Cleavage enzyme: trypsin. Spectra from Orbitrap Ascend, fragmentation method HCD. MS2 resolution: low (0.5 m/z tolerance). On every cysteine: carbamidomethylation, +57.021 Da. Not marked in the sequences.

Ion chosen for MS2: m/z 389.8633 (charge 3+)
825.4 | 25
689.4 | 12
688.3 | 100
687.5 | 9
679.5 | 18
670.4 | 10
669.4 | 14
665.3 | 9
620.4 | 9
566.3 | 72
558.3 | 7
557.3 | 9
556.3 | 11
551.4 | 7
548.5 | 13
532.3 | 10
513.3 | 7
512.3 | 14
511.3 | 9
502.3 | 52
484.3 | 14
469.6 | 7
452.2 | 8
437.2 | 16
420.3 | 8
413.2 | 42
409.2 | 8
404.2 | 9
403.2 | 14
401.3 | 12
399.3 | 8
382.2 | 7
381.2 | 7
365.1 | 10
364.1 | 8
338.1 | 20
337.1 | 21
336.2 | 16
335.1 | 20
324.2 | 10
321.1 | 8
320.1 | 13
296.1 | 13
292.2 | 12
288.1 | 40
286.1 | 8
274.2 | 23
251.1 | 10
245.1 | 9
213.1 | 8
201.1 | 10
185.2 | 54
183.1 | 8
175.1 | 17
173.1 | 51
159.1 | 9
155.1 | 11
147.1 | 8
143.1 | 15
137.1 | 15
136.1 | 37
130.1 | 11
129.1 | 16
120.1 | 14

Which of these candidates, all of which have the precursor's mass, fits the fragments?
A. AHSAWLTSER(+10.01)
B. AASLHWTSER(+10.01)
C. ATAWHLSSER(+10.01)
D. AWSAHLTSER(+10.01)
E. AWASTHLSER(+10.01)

B
Matched b and y fragment ions: 7 for A, 11 for B, 6 for C, 5 for D and 5 for E.

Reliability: near certain
Identified fragments:
m/z 688.3: y5
m/z 185.2: y1
m/z 502.3: y4
m/z 413.2: y6^2
m/z 825.4: y6
m/z 143.1: b2
m/z 401.3: y3
m/z 689.4: y5+i
m/z 201.1: y3^2
m/z 159.1: imm. W
m/z 213.1: b3-17